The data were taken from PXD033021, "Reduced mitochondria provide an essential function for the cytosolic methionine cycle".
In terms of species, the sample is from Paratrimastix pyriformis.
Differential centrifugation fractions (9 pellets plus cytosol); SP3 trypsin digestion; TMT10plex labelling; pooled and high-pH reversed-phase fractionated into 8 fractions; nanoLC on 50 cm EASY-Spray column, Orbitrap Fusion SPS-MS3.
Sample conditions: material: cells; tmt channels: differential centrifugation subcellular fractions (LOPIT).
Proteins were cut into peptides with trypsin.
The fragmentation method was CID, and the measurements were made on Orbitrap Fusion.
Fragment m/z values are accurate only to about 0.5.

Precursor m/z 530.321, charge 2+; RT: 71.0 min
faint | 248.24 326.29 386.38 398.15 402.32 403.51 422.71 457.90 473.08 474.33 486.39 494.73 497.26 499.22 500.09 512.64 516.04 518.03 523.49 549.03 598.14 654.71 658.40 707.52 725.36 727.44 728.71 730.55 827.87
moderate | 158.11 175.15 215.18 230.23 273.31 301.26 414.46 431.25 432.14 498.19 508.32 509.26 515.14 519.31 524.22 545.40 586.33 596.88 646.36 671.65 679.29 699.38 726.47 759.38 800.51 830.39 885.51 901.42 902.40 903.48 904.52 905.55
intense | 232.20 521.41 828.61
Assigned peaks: 158.11: y1-17 | 175.15: y1 | 215.18: y2-17 | 232.20: y2 | 301.26: b1 | 386.38: a2 | 414.46: b2 | 474.33: y4 | 497.26: b3-18 | 515.14: b3 | 516.04: b3 iso1 | 521.41: precursor-18^2 | 545.40: y5 | 586.33: b4 | 646.36: y6 | 699.38: b5 | 759.38: y7 | 828.61: b6 | 885.51: b7
Shortlist:
1. [+229.1629]-AITALEGR	confident, 99%
Modifications: a TMT 6/10/11-plex tag on the N-terminus; Calculated mass: 1058.6287 Da; Bonds covered: 7 of 7; Protein: Poly-U-binding factor 60kDa (PAPYR_2449, A0ABQ8UUH5); Taxon: Paratrimastix pyriformis; Observed mass: 1058.627 Da; Residues the ladder does not order: none